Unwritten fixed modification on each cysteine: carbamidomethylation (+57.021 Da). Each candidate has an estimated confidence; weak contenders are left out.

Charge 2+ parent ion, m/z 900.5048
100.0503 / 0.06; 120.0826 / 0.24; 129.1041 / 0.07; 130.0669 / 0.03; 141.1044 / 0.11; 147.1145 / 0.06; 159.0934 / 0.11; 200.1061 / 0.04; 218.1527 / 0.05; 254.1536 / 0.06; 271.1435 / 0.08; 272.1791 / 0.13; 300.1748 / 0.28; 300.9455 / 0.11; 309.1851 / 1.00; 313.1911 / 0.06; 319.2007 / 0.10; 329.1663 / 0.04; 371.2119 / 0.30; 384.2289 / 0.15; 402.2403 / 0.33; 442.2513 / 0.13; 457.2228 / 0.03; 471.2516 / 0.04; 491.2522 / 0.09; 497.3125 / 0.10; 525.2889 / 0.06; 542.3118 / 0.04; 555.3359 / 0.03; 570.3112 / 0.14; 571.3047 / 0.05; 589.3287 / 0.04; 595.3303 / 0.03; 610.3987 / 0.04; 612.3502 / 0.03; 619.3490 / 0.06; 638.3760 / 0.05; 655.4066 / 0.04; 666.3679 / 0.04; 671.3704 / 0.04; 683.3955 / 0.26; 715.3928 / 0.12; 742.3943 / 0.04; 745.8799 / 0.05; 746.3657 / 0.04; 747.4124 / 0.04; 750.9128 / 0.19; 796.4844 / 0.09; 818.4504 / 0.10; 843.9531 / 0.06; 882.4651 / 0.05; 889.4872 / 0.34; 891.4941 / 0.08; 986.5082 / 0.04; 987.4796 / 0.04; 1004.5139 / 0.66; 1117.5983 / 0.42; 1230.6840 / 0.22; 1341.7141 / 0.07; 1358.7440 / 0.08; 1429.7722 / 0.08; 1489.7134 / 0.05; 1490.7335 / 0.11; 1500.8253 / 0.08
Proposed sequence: LWAAQLIN(+0.98)AAQKGDTAK
Reliability: 99%
Modified residues: deamidation on N8
Chemical formula: C80H130N22O25
Calculated monoisotopic mass: 1798.9577 Da
Mass error: +20.7 ppm
Cleavages seen: 15 of 16
From protein: Extracellular electron transfer flavoprotein PplA (pplA, A0AAW9K6Z1)
Location: 284-300
Taxon: Carnobacterium maltaromaticum
Precursor neutral mass: 1798.995 Da
Marked peaks:
129.1041: y1-18
147.1145: y1
159.0934: immonium W
200.1061: internal AQ
218.1527: y2
271.1435: internal AAQ
272.1791: a2
300.1748: b2
313.1911: internal AQL
319.2007: y3
329.1663: internal WAA
371.2119: b3
384.2289: internal AAQL
442.2513: b4
457.2228: internal WAAQ
491.2522: y5
542.3118: a5
570.3112: b5
619.3490: y6
666.3679: b6-17
683.3955: b6
715.3928: y14^2
742.3943: y15-17^2
747.4124: y7
750.9128: y15^2
796.4844: b7
818.4504: y8
843.9531: y16^2
889.4872: y9
891.4941: precursor-18^2
986.5082: y10-18
987.4796: y10-17
1004.5139: y10
1117.5983: y11
1230.6840: y12
1341.7141: y13-17
1358.7440: y13
1429.7722: y14
1500.8253: y15

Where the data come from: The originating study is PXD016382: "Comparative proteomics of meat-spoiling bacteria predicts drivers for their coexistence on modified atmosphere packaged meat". The sample: material: bacterial cells; medium: meat simulation medium; time: exponential growth phase. The proteins had been digested by trypsin. Fragmentation: HCD; instrument: Q Exactive HF-X.